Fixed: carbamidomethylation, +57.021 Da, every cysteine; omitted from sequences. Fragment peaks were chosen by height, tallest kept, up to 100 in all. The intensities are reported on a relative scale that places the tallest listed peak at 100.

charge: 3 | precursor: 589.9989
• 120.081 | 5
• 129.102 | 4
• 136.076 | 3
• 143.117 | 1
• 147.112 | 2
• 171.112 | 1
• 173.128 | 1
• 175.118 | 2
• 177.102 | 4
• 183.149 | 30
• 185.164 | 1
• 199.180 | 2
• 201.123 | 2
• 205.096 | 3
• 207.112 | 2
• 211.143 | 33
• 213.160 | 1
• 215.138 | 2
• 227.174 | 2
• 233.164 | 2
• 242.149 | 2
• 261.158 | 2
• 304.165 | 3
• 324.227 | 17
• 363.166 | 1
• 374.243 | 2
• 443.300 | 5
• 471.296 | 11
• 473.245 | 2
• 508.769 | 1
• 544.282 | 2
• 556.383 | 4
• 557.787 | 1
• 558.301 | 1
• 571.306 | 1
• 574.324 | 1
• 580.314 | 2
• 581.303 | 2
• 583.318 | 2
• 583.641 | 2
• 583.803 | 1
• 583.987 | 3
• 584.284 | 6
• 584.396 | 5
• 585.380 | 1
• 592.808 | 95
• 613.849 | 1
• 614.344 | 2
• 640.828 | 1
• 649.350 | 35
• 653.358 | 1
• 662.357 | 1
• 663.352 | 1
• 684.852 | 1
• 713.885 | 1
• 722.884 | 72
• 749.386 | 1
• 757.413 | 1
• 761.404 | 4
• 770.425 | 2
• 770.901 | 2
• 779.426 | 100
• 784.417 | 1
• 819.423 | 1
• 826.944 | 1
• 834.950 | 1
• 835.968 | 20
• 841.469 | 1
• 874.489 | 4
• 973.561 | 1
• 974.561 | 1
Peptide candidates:
1. PLLFLPAAGAGRTPSGSR, probability 99%
Explained intensity: 82%; Bonds covered: 9 of 17; Precursor neutral mass: 1766.975 Da
Fragment ions: 120.081 -> imm. F, 175.118 -> y1, 183.149 -> a2, 199.180 -> internal-LL-CO, 211.143 -> b2, 227.174 -> internal-LL, 233.164 -> internal-LF-CO, 261.158 -> internal-LF, 324.227 -> b3, 374.243 -> internal-LLF, 443.300 -> a4, 471.296 -> b4, 473.245 -> y10^2, 508.769 -> y11^2, 544.282 -> y12^2, 583.803 -> y13-H2O^2, 592.808 -> y13^2, 649.350 -> y14^2, 713.885 -> y15-H2O^2, 722.884 -> y15^2, 770.425 -> y16-H2O^2, 779.426 -> y16^2, 835.968 -> y17^2

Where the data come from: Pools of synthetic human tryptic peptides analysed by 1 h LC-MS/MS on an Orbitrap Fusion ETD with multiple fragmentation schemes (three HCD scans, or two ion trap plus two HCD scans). Conditions of this sample: run type: standard. Fragmented using HCD. Material: synthetic peptides.